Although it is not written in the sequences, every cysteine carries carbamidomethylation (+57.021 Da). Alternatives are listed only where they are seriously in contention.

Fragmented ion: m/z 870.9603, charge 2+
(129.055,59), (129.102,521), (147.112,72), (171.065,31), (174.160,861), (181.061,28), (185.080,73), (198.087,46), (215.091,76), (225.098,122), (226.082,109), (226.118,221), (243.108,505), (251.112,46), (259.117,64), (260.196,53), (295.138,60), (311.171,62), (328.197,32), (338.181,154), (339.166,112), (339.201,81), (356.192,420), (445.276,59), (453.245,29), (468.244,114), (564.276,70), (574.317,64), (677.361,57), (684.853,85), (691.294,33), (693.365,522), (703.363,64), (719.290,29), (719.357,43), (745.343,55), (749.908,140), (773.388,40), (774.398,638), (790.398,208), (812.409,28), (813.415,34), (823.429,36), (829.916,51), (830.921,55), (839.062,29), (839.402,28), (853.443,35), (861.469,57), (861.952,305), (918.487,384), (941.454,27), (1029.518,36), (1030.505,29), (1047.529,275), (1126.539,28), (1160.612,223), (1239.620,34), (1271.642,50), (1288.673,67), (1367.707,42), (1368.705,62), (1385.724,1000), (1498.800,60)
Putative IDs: {"QNLPQLEGSSIENALK": 0.99}
Chemical formula: C74H125N21O27 | Calculated monoisotopic mass: 1739.9054 Da | Precursor mass error: +0.4 ppm | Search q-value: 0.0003 | Observed mass: 1739.906 Da | Residues whose order the peaks leave open: Q1-N2, S9-I11, N13-A14
Matched peaks: 129.102 -> y1-H2O, 147.112 -> y1, 225.098 -> b2-H2O, 226.082 -> b2-NH3, 226.118 -> int. PQ, 243.108 -> b2, 260.196 -> y2, 328.197 -> a3, 338.181 -> b3-H2O, 339.166 -> b3-NH3, 339.201 -> int. LPQ, 356.192 -> b3, 445.276 -> y4, 453.245 -> b4, 468.244 -> int. PQLE, 564.276 -> b5-NH3, 574.317 -> y5, 677.361 -> b6-NH3, 684.853 -> y13-NH3^2, 693.365 -> y13^2, 749.908 -> y14^2, 823.429 -> b7, 861.469 -> y8, 861.952 -> p-H2O^2, 918.487 -> y9, 1029.518 -> y10-H2O, 1030.505 -> y10-NH3, 1047.529 -> y10, 1160.612 -> y11, 1271.642 -> y12-NH3, 1288.673 -> y12, 1367.707 -> y13-H2O, 1368.705 -> y13-NH3, 1385.724 -> y13, 1498.800 -> y14

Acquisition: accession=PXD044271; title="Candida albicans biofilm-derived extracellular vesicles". Taxon: Candida albicans. The sample: strain: SC5314; material: biofilm-derived extracellular vesicles; medium: RPMI 1640 with HEPES; time: 48 h biofilm growth. Digestion was done with trypsin. Spectra were acquired on Q Exactive HF.